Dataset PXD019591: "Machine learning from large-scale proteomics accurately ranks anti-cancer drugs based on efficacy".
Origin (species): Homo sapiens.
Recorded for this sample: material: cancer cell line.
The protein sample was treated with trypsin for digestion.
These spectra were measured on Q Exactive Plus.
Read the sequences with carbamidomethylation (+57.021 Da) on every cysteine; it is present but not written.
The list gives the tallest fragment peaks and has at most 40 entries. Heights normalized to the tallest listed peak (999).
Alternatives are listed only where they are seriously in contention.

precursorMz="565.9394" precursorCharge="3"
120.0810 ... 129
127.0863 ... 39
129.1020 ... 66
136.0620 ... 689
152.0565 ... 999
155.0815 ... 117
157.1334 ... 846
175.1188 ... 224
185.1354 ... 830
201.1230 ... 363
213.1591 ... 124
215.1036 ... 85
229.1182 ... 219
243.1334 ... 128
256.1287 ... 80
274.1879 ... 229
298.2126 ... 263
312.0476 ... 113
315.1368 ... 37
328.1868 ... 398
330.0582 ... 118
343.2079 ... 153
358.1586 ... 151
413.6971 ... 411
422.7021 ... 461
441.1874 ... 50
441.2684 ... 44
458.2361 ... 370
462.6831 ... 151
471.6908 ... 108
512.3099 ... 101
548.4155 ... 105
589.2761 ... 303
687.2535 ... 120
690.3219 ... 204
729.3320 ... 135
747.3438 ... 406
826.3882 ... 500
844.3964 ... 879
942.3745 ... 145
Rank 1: AILVDLEPGTMDS[Phospho]VR
Est. probability: 99%
Mods: phosphorylation on S13; Formula: C69H119N18O27PS; Monoisotopic mass: 1694.7950 Da; Share of listed intensity explained: 62%; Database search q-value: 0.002; Measured neutral mass: 1694.796 Da; Stretches of unproven order: A1-L3, V4-D5, L6-E7, P8-T10, M11-D12
Assigned peaks: 127.0863 internal PG-28, 155.0815 internal PG, 157.1334 a2, 175.1188 y1, 201.1230 internal DL-28, 213.1591 internal LV, 215.1036 internal VD, 229.1182 internal DL, 243.1334 internal LE, 256.1287 internal PGT, 274.1879 y2, 298.2126 b3, 328.1868 internal LVD, 343.2079 y3-98, 358.1586 internal DLE, 422.7021 y8-98^2+, 441.1874 y3, 441.2684 internal ILVD, 458.2361 y4-98, 462.6831 y8-18^2+, 471.6908 y8^2+, 512.3099 b5, 589.2761 y5-98, 687.2535 y5, 690.3219 y6-98, 747.3438 y7-98, 844.3964 y8-98, 942.3745 y8